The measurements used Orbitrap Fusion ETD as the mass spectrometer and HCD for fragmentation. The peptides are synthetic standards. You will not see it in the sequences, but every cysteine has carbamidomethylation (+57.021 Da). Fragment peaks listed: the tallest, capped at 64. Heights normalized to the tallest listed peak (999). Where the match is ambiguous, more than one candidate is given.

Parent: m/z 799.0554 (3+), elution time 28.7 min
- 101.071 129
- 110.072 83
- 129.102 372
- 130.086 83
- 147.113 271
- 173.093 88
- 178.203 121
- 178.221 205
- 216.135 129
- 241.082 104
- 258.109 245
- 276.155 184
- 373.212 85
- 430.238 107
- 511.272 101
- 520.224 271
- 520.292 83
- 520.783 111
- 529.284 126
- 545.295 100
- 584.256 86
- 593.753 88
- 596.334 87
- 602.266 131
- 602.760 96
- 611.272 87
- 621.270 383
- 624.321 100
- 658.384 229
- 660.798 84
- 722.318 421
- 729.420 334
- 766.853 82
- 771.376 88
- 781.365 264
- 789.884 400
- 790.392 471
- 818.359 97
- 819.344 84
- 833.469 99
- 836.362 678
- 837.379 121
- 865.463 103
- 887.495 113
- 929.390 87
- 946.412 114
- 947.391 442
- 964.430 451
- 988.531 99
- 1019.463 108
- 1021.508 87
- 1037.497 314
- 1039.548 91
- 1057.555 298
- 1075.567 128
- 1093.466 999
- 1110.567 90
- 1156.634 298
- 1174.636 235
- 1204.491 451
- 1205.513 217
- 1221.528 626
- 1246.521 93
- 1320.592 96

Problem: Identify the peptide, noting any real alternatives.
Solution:
1. SKLSELAASTSVQEQNTTDEEK [high, 99%]

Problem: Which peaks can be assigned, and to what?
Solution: 101.071 immonium Q; 129.102 y1-H2O; 130.086 y1-NH3; 147.113 y1; 216.135 b2; 258.109 internal-QE; 276.155 y2; 520.224 y4; 529.284 b11-H2O^2; 545.295 b5; 602.266 y10-H2O^2; 602.760 y10-NH3^2; 611.272 y10^2; 621.270 y5; 658.384 b6; 660.798 y11^2; 722.318 y6; 729.420 b7; 818.359 y7-H2O; 819.344 y7-NH3; 836.362 y7; 837.379 y7 M+1; 887.495 b9; 946.412 y8-H2O; 947.391 y8-NH3; 964.430 y8; 988.531 b10; 1057.555 b11-H2O; 1075.567 b11; 1093.466 y9; 1156.634 b12-H2O; 1174.636 b12; 1204.491 y10-NH3; 1205.513 y10-NH3 M+1; 1221.528 y10; 1320.592 y11

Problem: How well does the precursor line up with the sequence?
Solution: m/z calculated: 799.0539. Resulting error: +1.9 ppm.

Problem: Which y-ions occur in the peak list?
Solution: y1, y2, y4, y5, y6, y7, y8, y9, y10 and y11.

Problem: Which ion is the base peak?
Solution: For m/z 1093.466, the assignment is y9: the last 9 residues (EQNTTDEEK), charge 1+.